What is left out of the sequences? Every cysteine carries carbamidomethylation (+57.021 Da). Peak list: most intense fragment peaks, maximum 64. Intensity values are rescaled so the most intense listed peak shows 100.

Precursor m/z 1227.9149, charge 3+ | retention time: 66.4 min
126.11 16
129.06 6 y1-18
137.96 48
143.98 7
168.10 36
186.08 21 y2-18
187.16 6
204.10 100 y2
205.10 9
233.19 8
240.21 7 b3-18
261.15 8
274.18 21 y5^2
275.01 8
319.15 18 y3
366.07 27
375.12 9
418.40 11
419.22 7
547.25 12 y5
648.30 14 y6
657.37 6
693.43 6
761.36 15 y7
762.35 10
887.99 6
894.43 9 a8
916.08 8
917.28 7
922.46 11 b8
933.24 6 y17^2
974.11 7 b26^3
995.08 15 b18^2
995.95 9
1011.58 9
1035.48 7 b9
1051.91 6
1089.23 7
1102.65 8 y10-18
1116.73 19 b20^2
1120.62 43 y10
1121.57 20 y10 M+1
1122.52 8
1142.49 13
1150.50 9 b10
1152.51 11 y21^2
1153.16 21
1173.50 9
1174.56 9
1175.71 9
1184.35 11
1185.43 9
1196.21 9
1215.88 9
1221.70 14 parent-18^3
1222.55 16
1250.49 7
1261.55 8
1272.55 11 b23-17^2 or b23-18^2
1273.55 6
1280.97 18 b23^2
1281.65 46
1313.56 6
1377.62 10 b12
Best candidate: GTVCFYGHLDVQPADRGDGWLTDPYVLTEVDGK isolated at M+1
Probability: 0.80

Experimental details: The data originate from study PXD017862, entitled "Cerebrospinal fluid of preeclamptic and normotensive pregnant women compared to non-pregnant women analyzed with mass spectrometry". The analysed material came from Homo sapiens. Proteins were digested with trypsin. Mass spectrometer: Orbitrap Fusion Lumos. Fragmentation method: HCD. Fragments were measured at unit resolution, so match them within 0.5 m/z.